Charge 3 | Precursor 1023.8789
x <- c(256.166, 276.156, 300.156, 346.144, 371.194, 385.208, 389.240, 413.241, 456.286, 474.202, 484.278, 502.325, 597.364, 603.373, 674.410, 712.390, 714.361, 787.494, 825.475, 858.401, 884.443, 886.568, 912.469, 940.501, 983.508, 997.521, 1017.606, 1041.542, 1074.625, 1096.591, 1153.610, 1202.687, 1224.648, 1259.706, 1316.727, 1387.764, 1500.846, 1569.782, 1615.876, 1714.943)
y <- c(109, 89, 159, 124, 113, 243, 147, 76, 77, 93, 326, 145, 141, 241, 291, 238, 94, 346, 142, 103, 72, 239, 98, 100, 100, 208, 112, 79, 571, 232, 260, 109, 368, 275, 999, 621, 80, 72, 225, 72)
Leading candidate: AIAEVLDLDGVGAMVDIAGGQGMVLATLLEK 99%
Modified residues: none | Theoretical neutral mass: 3068.6138 Da | Error: +0.4 ppm | Cleavages seen: 27 of 30 | Source protein: Multifunctional cyclase-dehydratase-3-O-methyl transferase TcmN (tcmN1, A0ABY3YTA2) | Protein positions: 168-198 | Neutral mass: 3068.615 Da | Stretches of unproven order: A1-A3, E30-K31
Peak assignments: 256.166 b3, 276.156 y2, 300.156 internal AEV, 346.144 internal MVD, 385.208 b4, 389.240 y3, 413.241 internal IAEV, 456.286 a5, 484.278 b5, 502.325 y4, 597.364 b6, 603.373 y5, 674.410 y6, 712.390 b7, 787.494 y7, 825.475 b8, 886.568 y8, 940.501 b9, 997.521 b10, 1017.606 y9, 1074.625 y10, 1096.591 b11, 1153.610 b12, 1202.687 y11, 1224.648 b13, 1259.706 y12, 1316.727 y13, 1387.764 y14, 1500.846 y15, 1569.782 b16, 1615.876 y16, 1714.943 y17

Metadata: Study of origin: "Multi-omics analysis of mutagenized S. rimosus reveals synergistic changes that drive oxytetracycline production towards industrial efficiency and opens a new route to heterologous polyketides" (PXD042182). Taxonomy: Streptomyces rimosus subsp. rimosus. The sample: material: cells. Proteolysis: trypsin. Instrument of acquisition: Q Exactive HF. Fragment peaks have been charge-reduced to 1+ wherever their charge could be determined.